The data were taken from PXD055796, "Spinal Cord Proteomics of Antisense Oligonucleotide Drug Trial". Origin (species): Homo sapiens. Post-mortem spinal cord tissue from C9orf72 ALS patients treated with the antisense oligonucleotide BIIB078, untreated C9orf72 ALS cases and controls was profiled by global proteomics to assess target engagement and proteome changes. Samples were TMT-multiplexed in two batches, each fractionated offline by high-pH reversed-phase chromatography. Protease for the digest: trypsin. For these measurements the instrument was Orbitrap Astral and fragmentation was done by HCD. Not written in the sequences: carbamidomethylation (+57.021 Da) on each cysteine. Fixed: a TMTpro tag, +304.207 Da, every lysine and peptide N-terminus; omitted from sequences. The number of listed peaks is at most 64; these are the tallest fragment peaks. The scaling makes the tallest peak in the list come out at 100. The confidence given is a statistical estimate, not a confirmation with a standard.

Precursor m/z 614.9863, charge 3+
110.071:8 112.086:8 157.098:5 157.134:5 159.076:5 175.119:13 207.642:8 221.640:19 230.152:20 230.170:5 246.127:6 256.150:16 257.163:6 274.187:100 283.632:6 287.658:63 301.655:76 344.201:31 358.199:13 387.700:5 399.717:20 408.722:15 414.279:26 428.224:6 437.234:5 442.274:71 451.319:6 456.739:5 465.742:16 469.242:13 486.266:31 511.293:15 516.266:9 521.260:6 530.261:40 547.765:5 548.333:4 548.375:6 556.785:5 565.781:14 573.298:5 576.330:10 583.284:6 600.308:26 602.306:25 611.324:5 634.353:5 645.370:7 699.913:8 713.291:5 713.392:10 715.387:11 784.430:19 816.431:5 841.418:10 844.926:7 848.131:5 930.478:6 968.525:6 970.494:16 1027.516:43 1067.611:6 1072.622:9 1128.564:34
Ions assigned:
y1 +R	175.119
y2 +V	274.187
y4 +PD	486.266
y5 +N	600.308
y6 +L	713.392
y7 +A	784.430
y9 +GE	970.494
y10 +G	1027.516
y11 +T	1128.564
b1 +H	442.274
b1++	221.640
b2 +C	602.306
b2++	301.655
b3 +L	715.387
b3++	358.199
b4 +T	816.431
b4++	408.722
b5++ +G	437.234
b6 +G	930.478
b6++	465.742
b7++ +E	530.261
b8++ +A	565.781
y2-NH3	257.163
y4-NH3	469.242
y5-NH3	583.284
b4-H2O++	399.717
b5-H2O++	428.224
b6-H2O++	456.739
b7-H2O++	521.260
a1	414.279
internal TG	159.076
immonium H	110.071
immonium R-NH3	112.086
Proposed peptide: HCLTGGEALNPDVR
Match confidence: 0.99
Other candidates: n/a
Elemental formula: C71[13C]7H128N22[15N]2O25S
Monoisotopic mass: 1841.9379 Da
Precursor error: -0.4 ppm
Bonds covered: 12 of 13
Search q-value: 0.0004
Source protein: Acyl-coenzyme A synthetase ACSM5, mitochondrial (ACSM5, Q6NUN0)
Position in protein: 342-355
Protein's organism: Homo sapiens
Order not fixed by the main ion series: P11-D12